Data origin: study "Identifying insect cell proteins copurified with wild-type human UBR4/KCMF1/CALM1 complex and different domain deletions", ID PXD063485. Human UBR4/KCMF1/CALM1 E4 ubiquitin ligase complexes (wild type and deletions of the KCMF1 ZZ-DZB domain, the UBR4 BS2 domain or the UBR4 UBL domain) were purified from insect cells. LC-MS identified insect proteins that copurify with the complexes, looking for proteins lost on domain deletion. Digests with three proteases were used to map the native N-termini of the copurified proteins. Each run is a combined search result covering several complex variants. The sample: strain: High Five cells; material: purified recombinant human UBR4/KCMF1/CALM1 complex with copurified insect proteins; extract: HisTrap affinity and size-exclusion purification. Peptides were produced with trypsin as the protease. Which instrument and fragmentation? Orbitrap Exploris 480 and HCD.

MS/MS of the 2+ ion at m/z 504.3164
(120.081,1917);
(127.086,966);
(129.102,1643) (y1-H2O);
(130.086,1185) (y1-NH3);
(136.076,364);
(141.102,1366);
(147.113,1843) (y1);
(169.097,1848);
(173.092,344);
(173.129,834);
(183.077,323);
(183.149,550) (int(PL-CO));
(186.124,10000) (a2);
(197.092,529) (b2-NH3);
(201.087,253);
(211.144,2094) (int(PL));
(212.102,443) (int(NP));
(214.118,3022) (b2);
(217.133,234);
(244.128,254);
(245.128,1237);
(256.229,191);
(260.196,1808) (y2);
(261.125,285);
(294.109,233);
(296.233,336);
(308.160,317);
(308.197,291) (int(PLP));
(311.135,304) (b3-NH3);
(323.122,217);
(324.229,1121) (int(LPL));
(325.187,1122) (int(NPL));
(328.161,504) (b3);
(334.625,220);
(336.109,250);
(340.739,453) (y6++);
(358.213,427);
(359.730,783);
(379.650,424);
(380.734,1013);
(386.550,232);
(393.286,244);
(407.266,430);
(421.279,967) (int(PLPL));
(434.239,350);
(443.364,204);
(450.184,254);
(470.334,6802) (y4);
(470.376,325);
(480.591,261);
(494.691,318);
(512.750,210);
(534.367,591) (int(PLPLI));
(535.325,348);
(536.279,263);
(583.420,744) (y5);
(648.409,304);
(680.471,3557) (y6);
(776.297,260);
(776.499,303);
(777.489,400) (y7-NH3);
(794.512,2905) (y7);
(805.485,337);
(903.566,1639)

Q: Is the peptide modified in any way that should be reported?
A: No, there is none to report.

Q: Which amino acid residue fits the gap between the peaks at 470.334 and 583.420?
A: The separation is 113.086, consistent with leucine or isoleucine (L/I) at residue mass 113.084.

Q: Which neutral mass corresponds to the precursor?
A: Take the m/z, subtract 1.00728, multiply what remains by 2, and you get 1006.618 Da.

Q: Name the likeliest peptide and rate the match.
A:
1) NVNPLPLIK - 0.99

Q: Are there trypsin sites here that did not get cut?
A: There are none.

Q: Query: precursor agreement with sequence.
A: Theoretical m/z = 504.3160, thus error = +0.7 ppm.